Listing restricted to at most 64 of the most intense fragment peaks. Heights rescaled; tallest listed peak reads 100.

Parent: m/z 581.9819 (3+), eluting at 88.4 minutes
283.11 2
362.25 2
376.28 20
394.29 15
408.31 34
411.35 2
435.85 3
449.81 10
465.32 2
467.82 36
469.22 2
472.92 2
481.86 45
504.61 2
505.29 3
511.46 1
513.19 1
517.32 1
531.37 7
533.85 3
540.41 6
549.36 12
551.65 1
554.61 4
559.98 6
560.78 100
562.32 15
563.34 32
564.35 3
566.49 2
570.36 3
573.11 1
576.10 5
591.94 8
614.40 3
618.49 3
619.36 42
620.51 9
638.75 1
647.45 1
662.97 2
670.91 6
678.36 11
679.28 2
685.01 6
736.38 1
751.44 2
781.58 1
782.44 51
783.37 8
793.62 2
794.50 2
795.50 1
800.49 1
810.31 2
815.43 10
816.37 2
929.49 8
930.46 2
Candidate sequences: {"[+229.1629]-LTSM[+15.9949]HFYGWK[+229.1629]": "99%"}
Molecular formula: C77[13C]8H124N16[15N]2O19S
Matched intensity: 62%
Bond coverage: 8 of 9
From protein: Ribonucleoside-diphosphate reductase large subunit (RRM1, P23921)
Protein positions: 720-729
Organism: Homo sapiens
Order taken from the database: T2-S3
Fragment assignments: y1 = 376.28; b5++ = 408.31; y5++ = 465.32; y9+++ = 467.82; b6++ = 481.86; b3 = 531.37; y6++ = 533.85; y2 = 562.32; b7++ = 563.34; b8++ = 591.94; y3 = 619.36; y3 iso1 = 620.51; b4 = 678.36; b4 iso1 = 679.28; b9++ = 685.01; y4 = 782.44; y4 iso1 = 783.37; b5 = 815.43; b5 iso1 = 816.37; y5 = 929.49; y5 iso1 = 930.46

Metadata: Sample source (organism): Homo sapiens. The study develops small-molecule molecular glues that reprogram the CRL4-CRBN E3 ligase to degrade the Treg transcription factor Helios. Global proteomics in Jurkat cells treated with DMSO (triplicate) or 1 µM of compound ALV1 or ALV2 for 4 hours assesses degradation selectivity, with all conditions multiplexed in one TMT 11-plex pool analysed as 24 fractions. Experimental condition: run type: fraction series; strain: Jurkat; material: cells; health: T-cell acute lymphoblastic leukemia cell line; time: 4 hours; tmt channels: vehicle (DMSO) x3, ALV1 1 µM, ALV2 1 µM; fraction: 6. Digestion protease: trypsin. The spectra come from Orbitrap Fusion Lumos, and fragmentation was by CID. Fragment m/z values are accurate only to about 0.5.